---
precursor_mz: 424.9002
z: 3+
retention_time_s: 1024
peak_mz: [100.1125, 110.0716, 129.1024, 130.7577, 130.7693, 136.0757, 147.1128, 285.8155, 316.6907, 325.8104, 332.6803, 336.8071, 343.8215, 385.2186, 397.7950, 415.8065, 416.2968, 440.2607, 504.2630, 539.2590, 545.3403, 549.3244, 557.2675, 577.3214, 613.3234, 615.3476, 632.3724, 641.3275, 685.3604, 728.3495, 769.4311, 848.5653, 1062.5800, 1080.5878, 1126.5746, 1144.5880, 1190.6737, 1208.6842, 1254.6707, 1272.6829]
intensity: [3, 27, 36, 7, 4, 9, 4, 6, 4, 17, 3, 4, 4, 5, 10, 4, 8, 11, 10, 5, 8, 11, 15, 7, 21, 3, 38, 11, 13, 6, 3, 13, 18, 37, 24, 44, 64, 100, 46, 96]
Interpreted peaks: 147.1128 [y1 +K], 416.2968 [y3 +LR], 545.3403 [y4 +E], 632.3724 [y5 +S], 316.6907 [y5^2], 769.4311 [y6 +H], 385.2186 [y6^2], 504.2630 [b4], 728.3495 [b6 +HS], 1126.5746 [b9 +ELR], 129.1024 [y1-H2O], 615.3476 [y5-NH3], 440.2607 [b4-CH4SO], 577.3214 [b5-CH4SO], 1062.5800 [b9-CH4SO], 1272.6829 [p], 110.0716 [Imm-H]
Matches:
1. RM[Oxidation]ISHSELRK [confident]
PTMs: oxidation on M2
Precursor error: +1.5 ppm
Explained intensity: 41%
Bond coverage: 5 of 9
Species: Homo sapiens
Neutral mass: 1271.679 Da
Order not shown by the fragments: R1-S4, L8-R9

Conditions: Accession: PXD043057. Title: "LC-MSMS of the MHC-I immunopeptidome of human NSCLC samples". The sample material stems from Homo sapiens. The workflow contained no protease digestion step. MS instrument: orbitrap.